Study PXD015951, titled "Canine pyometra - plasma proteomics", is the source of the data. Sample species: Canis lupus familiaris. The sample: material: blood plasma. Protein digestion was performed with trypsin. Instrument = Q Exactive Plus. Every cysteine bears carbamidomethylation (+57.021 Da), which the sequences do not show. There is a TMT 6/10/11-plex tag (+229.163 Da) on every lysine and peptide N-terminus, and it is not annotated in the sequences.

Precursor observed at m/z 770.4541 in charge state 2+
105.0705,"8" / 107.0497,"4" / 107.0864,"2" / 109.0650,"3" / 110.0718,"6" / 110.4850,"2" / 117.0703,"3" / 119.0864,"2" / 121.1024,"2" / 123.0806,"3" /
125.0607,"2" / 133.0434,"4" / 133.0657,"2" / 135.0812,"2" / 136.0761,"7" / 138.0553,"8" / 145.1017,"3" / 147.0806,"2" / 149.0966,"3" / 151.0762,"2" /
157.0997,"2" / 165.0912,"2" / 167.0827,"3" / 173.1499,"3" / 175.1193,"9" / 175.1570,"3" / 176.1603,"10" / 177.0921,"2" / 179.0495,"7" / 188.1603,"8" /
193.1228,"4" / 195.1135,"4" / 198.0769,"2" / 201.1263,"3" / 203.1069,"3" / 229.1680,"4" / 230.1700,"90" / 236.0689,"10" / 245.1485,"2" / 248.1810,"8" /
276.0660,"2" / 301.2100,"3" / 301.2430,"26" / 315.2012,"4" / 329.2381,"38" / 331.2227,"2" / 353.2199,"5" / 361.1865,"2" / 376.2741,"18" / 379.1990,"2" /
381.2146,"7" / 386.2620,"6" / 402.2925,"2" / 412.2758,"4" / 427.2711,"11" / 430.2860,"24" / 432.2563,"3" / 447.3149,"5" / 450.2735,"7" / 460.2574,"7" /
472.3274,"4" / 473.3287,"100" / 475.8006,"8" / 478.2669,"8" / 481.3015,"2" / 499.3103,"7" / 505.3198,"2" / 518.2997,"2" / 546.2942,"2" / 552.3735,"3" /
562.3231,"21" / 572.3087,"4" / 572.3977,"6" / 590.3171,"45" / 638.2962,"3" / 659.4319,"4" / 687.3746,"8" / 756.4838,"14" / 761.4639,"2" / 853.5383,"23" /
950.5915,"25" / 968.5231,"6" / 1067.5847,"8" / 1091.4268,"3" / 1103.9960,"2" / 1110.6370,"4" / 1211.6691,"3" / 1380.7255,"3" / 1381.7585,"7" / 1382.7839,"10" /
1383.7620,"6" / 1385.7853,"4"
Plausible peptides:
1) VTCPPPSVPK | 99%
Mass error: +2.6 ppm
Share of listed intensity explained: 67%
Backbone bonds with an ion: 9 of 9
Protein: Beta-2-glycoprotein 1 (APOH, P33703)
Position in protein: 140-149
Measured neutral mass: 1538.894 Da
Order not shown by the fragments: none
Peak assignments: {"y2+": 473.3287, "cleaved tag": 230.1700, "b3+": 590.3171, "b1+": 329.2381, "a1+": 301.2430, "y7+": 950.5915, "b2+": 430.2860, "y6+": 853.5383, "a3+": 562.3231, "y1+": 376.2741, "y5+": 756.4838, "y6++": 427.2711, "int(PPPSV)": 478.2669, "b4+": 687.3746, "y7++": 475.8006, "b8+": 1067.5847, "int(PPSV)": 381.2146, "y3+": 572.3977, "b7+": 968.5231, "b3-H2O+": 572.3087, "int(PP)": 195.1135, "y8+": 1110.6370, "y4+": 659.4319, "b2-H2O+": 412.2758, "imm C(cam)": 133.0434, "y9+": 1211.6691, "a2+": 402.2925, "int(PPPS)": 379.1990}